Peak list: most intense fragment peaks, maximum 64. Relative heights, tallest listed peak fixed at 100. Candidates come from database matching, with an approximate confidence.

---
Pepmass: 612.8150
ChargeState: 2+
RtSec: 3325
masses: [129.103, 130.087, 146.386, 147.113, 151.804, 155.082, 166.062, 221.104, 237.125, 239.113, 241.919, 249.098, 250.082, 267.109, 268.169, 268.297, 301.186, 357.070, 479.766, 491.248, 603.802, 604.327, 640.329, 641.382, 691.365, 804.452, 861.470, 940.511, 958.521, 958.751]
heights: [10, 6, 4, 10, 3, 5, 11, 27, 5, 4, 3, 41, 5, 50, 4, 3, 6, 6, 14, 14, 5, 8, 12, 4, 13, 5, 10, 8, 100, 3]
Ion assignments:
mz,ion
147.113,y1
491.248,y5
604.327,y6
691.365,y7
804.452,y8
861.470,y9
958.521,y10
479.766,y10 2+
267.109,b2
129.103,y1-H2O
130.087,y1-NH3
301.186,y3-H2O
940.511,y10-H2O
249.098,b2-H2O
239.113,a2
155.082,internal-PG
268.169,internal-PGL
Hits:
1. EHPGLSIGDTAK [0.99]
Molecular formula: C52H85N15O19
Theoretical neutral mass: 1223.6146 Da
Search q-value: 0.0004
Protein match: High mobility group protein B2 (Hmgb2, P30681)
Protein positions: 116-127
Taxon: Mus musculus
Peptide ends: one end was not made by the enzyme
Order not fixed by the main ion series: E1-H2, G8-A11

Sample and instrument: The sample analysed here came from Mus musculus. Digestion of the proteins employed trypsin. Fragment spectra were generated by HCD and measured on Orbitrap Exploris 480.